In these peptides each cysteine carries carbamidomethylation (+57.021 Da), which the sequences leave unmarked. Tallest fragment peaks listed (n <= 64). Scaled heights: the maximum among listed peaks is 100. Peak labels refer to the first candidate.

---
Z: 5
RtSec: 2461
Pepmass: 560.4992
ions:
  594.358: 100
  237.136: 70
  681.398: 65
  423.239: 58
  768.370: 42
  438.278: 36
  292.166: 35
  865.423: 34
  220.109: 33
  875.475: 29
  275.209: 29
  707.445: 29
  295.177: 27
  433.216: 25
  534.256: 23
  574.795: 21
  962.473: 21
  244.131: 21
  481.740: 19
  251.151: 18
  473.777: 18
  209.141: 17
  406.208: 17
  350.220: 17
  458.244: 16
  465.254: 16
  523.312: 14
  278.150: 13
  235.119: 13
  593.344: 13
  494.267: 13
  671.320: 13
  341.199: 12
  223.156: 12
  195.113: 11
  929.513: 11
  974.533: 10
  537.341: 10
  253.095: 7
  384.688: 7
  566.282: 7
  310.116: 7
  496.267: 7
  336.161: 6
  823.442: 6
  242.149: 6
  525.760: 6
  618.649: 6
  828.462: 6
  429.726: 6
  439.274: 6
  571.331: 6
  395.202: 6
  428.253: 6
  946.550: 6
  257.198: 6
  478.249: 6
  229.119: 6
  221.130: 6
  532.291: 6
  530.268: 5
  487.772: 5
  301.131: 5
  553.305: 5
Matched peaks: 594.36 y_5, 237.14 b_2, 681.40 y_6, 438.28 y_3, 275.21 y_2, 574.80 b_10++, 244.13 int. SGV, 209.14 a_2, 350.22 b_3, 465.25 b_4, 593.34 b_5, 341.20 y_6++, 929.51 y_8, 537.34 y_4, 566.28 b_10-NH3++, 828.46 y_7, 428.25 int. LDKA, 257.20 y_2-H2O
Plausible peptides:
  VHLDKAQQNNVEHKVETFSGVYKK (99%)
Mods: none; Formula: C124H196N36O38; Theoretical neutral mass: 2797.4511 Da; Intensity explained: 41%; Order not shown by the fragments: V1-H2, A6-N10, V11-E16

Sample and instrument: Derived from Homo sapiens. The peptides come from proteins digested with trypsin. Method used for fragmentation: HCD.